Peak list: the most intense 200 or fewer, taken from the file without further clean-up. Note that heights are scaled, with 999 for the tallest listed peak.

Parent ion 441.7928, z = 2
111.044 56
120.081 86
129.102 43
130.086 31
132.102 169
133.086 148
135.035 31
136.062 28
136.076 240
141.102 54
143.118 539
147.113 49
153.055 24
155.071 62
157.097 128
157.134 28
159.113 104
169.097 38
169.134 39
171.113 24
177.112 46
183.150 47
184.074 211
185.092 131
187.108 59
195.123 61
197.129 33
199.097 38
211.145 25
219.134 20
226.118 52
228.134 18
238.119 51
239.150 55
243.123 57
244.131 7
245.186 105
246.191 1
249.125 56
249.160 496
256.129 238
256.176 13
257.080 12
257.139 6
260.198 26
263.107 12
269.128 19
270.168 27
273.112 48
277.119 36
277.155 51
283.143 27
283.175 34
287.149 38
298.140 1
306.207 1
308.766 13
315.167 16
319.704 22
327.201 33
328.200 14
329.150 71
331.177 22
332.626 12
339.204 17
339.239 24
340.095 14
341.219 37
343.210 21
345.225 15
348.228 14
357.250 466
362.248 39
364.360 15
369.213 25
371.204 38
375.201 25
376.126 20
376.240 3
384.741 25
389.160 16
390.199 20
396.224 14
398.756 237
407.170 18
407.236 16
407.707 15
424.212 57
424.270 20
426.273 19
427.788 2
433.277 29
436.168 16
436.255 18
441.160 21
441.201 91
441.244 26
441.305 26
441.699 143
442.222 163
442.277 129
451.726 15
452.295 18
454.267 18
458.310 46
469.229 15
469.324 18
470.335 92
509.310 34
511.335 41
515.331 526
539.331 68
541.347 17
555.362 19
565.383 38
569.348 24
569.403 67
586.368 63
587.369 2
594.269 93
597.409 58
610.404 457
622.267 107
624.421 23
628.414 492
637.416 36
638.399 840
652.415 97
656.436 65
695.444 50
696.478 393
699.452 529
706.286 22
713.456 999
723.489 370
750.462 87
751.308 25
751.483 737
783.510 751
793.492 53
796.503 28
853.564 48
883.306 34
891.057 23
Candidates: {"VSVRPVLL": "98%"}
Calculated mass: 881.5698 Da
Precursor mass error: +1.4 ppm
Share of listed intensity explained: 32%
Backbone bonds with an ion: 6 of 7
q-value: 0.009
From protein: Protein DOP1B (DOP1B, Q9Y3R5)
Position in protein: 119-126
Organism: Homo sapiens
Neutral mass: 881.571 Da
Residues whose order the peaks leave open: R4-P5
Matched peaks: y1 = 132.102, a2 = 159.113, b2-H2O = 169.097, b2 = 187.108, y2 = 245.186, y2 iso1 = 246.191, b5++ = 270.168, b6++ = 319.704, internal SVR = 343.210, b4-H2O = 424.270, parent-NH3++ = 433.277, internal VRPV = 452.295, a5 = 511.335, b5 = 539.331, y5 = 597.409, a6 = 610.404, b6 = 638.399, y6 = 696.478, a7 = 723.489, b7 = 751.483, y7 = 783.510
Apparently also in the isolation window: GIGSVLPLK, charge 2, m/z 442.29; its peaks: y1 = 147.113, b2 = 171.113, b3 = 228.134, y2 = 260.198, b4 = 315.167, y3 = 357.250, y4 = 470.335, y5 = 569.403, y6 = 656.436, y7 = 713.456

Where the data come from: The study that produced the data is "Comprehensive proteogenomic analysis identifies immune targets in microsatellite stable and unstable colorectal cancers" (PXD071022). Derived from Homo sapiens. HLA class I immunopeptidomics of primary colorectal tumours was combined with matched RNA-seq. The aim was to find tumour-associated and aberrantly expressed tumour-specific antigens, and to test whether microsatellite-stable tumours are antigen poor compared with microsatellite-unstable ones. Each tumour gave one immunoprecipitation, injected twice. Conditions of this sample: material: primary tumor tissue (colon); clinical group: gastrointestinal stromal tumor; extract: HLA class I peptides (W6/32 immunoprecipitation). The workflow contained no protease digestion step. Instrument for these spectra: Orbitrap Ascend.